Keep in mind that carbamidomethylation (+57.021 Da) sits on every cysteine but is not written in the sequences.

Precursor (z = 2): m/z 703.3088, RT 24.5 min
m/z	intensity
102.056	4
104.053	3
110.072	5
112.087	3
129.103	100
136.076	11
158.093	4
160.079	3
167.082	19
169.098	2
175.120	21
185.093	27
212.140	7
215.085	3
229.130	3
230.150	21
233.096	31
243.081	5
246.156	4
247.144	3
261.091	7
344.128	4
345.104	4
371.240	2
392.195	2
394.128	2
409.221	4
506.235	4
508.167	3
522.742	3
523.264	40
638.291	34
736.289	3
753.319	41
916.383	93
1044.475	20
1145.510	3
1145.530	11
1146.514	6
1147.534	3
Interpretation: EMTKYDDNYAR (99%)
Modifications: none
Matched intensity: 69%
Cleavages seen: 9 of 10
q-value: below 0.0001
Precursor neutral mass: 1404.603 Da
What each peak is: 916.383 = y7 | 753.319 = y6 | 523.264 = y4 | 638.291 = y5 | 233.096 = a2 | 230.150 = TK internal | 175.120 = y1 | 1044.475 = y8 | 1145.530 = y9 | 136.076 = immonium Y | 212.140 = TK-18 internal | 261.091 = b2 | 243.081 = b2-18 | 158.093 = y1-17 | 344.128 = b3-18 | 102.056 = a1 | 246.156 = y2 | 506.235 = y4-17 | 409.221 = y3 | 345.104 = DDN internal | 112.087 = immonium R-17 | 736.289 = y6-17 | 229.130 = y2-17 | 522.742 = y8^2 | 508.167 = YDDN internal | 104.053 = immonium M | 392.195 = y3-17 | 394.128 = YDD internal

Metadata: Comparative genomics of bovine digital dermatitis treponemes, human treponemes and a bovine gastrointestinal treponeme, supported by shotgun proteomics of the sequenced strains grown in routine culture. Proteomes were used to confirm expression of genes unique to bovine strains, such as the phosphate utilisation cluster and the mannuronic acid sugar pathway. Sample details: material: cell pellet. The proteins had been digested by trypsin. Measured on Q Exactive.